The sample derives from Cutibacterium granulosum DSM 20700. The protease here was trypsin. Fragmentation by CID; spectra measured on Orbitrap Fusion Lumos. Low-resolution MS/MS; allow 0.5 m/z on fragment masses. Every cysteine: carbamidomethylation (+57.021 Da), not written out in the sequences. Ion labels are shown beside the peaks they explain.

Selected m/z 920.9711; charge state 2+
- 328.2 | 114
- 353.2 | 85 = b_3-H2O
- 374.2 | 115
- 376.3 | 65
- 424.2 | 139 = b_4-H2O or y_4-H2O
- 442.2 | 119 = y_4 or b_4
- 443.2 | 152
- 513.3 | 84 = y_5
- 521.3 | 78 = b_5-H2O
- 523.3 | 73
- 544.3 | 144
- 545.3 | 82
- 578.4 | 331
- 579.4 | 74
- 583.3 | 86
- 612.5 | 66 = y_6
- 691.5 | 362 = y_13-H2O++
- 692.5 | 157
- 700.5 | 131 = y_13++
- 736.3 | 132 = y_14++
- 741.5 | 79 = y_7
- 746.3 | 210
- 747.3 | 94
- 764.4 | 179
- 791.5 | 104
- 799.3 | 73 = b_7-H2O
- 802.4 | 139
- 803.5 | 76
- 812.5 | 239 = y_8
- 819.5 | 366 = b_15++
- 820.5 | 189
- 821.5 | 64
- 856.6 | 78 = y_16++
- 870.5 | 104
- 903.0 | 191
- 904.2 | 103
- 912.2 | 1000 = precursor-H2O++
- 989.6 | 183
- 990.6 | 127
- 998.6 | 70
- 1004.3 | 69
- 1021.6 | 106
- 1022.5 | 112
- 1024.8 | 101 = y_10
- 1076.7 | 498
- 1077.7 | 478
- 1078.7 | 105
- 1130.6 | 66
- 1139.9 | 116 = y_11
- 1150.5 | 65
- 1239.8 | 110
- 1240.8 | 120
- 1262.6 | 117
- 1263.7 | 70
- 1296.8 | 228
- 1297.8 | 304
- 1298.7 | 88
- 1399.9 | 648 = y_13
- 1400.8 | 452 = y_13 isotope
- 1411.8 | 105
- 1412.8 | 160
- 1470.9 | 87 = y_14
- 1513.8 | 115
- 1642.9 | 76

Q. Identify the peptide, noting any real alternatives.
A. ELQAPYDLVAEVAHTGK (0.90); else TPETDGYSAVQLGFGAVK as its M+1 isotope (0.05)

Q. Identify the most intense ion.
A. The signal at m/z 912.2 corresponds to precursor-H2O++, namely the whole peptide after loss of water.